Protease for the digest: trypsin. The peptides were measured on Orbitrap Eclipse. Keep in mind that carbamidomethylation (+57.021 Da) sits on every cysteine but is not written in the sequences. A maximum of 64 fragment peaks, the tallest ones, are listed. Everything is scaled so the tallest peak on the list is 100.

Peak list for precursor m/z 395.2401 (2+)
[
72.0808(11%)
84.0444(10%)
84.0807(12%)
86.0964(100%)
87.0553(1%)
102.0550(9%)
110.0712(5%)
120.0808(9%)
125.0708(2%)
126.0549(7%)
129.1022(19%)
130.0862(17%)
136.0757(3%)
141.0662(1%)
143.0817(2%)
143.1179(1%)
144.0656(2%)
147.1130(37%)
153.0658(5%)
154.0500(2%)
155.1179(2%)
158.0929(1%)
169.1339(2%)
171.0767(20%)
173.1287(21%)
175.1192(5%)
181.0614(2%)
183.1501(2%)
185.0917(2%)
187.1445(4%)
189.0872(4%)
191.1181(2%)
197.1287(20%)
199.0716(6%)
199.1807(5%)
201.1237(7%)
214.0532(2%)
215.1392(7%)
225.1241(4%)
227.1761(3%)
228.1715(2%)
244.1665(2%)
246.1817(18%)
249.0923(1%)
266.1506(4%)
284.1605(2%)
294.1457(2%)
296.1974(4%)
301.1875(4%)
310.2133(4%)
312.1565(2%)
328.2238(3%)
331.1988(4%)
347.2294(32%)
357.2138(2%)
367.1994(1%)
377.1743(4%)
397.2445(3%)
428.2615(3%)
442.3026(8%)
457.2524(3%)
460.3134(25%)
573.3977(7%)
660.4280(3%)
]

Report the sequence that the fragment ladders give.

Precursor at m/z 395.2401 and 2+, hence neutral mass 788.466 Da.

y series, reading in from the C-terminus, initial value water plus a proton (19.018):
y1 147.1130: +128.0952 = K
y2 246.1817: +99.0687 = V
y3 347.2294: +101.0477 = T
y4 460.3134: +113.0840 = L/I
y5 573.3977: +113.0843 = L/I
y6 660.4280: +87.0303 = S
End of the y ladder to MH+: 129.04 = E

The peptide ESLLTVK is the match, with a theoretical mass of 788.464 Da. The mass differences alone cannot distinguish L from I.

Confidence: 0.99
Fragment ions: 72.0808 -> Imm-V, 84.0444 -> Imm-E-H2O, 84.0807 -> Imm-K-NH3, 86.0964 -> Imm-L/I, 102.0550 -> a1, 129.1022 -> y1-H2O, 130.0862 -> y1-NH3, 147.1130 -> y1, 173.1287 -> SL-CO internal, 187.1445 -> LT-CO internal, 189.0872 -> a2, 197.1287 -> LT-H2O internal, 199.0716 -> b2-H2O, 199.1807 -> LL-CO internal, 201.1237 -> SL internal, 215.1392 -> LT internal, 227.1761 -> LL internal, 228.1715 -> y2-H2O, 246.1817 -> y2, 310.2133 -> LLT-H2O internal, 312.1565 -> b3-H2O, 328.2238 -> LLT internal, 347.2294 -> y3, 442.3026 -> y4-H2O, 460.3134 -> y4, 573.3977 -> y5, 660.4280 -> y6